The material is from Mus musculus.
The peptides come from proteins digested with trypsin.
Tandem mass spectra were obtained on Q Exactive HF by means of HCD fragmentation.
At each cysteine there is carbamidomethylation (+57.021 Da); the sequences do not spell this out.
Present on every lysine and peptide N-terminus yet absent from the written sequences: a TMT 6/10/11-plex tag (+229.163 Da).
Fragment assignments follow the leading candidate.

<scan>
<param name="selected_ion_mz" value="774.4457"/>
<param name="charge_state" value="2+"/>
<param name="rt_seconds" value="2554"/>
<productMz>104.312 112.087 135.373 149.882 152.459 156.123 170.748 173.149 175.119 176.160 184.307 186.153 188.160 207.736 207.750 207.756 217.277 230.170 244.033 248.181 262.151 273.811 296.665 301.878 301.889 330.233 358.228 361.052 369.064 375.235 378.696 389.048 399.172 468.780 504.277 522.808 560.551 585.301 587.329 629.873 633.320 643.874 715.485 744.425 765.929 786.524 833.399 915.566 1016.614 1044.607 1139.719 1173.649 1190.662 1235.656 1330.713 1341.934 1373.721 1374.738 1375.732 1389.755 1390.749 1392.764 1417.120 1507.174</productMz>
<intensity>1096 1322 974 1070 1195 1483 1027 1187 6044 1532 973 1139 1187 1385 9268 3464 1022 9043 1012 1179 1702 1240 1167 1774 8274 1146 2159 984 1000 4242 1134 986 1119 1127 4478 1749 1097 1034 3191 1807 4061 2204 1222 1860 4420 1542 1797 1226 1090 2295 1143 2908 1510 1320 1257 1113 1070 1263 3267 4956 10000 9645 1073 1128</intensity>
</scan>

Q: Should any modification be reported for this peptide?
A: No.

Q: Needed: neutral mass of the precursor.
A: 1546.877 Da, from (m/z − 1.00728) × 2.

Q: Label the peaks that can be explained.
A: 175.119 (y(1)); 262.151 (y(2)); 375.235 (y(3)); 504.277 (y(4)); 633.320 (y(5)); 833.399 (y(7)); 1190.662 (y(8)); 358.228 (b(1)); 715.485 (b(2)); 786.524 (b(3)); 915.566 (b(4)); 1044.607 (b(5)); 522.808 (b(5)^2+); 1173.649 (b(6)); 587.329 (b(6)^2+); 643.874 (b(7)^2+); 330.233 (a(1)); 1016.614 (a(5)); 765.929 (precursor-17^2+); 112.087 (R-17 immonium); 230.170 (cleaved tag)

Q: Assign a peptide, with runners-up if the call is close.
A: QKAEEELSR (0.99)

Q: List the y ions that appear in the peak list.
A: y1, y2, y3, y4, y5, y7 and y8.